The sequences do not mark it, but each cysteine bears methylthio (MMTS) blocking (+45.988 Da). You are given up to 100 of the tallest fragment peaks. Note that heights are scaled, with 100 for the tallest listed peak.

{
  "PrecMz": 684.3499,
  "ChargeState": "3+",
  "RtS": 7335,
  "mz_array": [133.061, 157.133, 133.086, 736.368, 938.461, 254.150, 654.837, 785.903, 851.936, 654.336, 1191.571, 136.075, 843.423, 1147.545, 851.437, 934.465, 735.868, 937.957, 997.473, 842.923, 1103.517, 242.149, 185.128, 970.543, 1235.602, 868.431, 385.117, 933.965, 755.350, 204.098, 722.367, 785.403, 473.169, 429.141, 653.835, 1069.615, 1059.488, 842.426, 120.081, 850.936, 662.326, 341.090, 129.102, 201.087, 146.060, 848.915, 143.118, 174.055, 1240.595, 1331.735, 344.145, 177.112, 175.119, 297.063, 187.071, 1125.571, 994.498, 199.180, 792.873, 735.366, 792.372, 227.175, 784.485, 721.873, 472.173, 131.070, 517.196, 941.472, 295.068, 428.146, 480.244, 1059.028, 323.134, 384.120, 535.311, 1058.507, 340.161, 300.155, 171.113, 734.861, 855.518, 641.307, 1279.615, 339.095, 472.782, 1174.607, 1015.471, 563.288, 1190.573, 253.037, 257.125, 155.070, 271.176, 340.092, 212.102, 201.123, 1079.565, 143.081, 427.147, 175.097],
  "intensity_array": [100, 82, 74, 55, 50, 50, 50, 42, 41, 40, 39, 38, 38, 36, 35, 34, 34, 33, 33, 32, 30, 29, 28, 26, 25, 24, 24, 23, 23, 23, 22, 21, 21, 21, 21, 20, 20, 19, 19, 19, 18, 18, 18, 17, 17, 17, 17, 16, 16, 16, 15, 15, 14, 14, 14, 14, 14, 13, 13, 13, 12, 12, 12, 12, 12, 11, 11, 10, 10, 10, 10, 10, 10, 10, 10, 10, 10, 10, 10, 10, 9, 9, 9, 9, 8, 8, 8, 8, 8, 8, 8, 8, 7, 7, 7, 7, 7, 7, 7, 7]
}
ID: AIGLLDDLDKELNTYAMR [99%]
Elemental formula: C89H147N23O30S
Monoisotopic mass: 2050.0405 Da
Mass error: -6.1 ppm
Share of listed intensity explained: 21%
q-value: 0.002
From protein: Nop domain-containing protein (AXG93_3105s1200, A0A176WKQ4)
Neutral mass: 2050.028 Da
Order not fixed by the main ion series: A1-I2, D7-L8, T14-M17
Fragment ions:
ion	m/z
y1	175.119
y5	641.307
y6	755.350
y7	868.431
y8	997.473
y9	1125.571
y9++	563.288
y10	1240.595
y12++	734.861
y13++	792.372
y14++	848.915
y16++	933.965
b2	185.128
b3	242.149
a2	157.133
Imm-Y	136.075
y12++ isotope	735.366
y13++ isotope	792.873
y16++ isotope	934.465

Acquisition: The sample was obtained from Marchantia polymorpha. Digest: trypsin. The fragmentation method was HCD, and the measurements were made on Orbitrap Exploris 480.